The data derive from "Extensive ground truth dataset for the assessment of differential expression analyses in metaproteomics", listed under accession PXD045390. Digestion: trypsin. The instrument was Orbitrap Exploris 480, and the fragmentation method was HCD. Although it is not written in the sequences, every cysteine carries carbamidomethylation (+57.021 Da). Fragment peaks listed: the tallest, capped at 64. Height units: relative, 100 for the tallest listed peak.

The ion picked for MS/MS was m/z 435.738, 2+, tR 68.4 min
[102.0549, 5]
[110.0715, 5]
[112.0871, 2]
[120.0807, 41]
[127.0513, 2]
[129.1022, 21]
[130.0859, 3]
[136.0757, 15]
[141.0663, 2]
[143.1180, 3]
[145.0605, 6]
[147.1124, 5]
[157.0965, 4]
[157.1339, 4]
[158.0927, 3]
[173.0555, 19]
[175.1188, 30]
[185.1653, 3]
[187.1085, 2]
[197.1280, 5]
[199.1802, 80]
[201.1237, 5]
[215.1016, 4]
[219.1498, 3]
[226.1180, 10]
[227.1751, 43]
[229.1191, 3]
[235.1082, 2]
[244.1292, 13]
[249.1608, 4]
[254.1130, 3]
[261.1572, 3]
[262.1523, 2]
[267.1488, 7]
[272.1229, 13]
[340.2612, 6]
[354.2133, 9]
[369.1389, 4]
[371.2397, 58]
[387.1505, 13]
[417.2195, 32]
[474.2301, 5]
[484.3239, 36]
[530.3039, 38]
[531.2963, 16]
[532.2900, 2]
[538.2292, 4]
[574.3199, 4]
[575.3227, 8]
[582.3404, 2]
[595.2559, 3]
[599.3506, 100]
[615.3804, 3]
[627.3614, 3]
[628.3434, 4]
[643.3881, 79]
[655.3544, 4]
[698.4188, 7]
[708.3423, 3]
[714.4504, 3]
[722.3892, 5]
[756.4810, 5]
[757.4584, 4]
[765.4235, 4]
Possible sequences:
#1 DGVDIPVR | high, 99%
Molecular formula: C37H63N11O13; Monoisotopic mass: 869.4607 Da; Share of listed intensity explained: 38%; Order not shown by the fragments: D1-G2, P6-V7
Peak identities: y1 (175.1188), y3 (371.2397), y4 (484.3239), y5 (599.3506), y6 (698.4188), b2 (173.0555), b3 (272.1229), b4 (387.1505), y1-17 (158.0927), y3-17 (354.2133), b3-18 (254.1130), b4-18 (369.1389), a2 (145.0605), a3 (244.1292), imm R-17 (112.0871)
Looks chimeric with: LIIIGNAR, 2+, precursor 435.28. Ions: b2 (227.1751), b3 (340.2612), y4 (417.2195), y5 (530.3039), y6 (643.3881)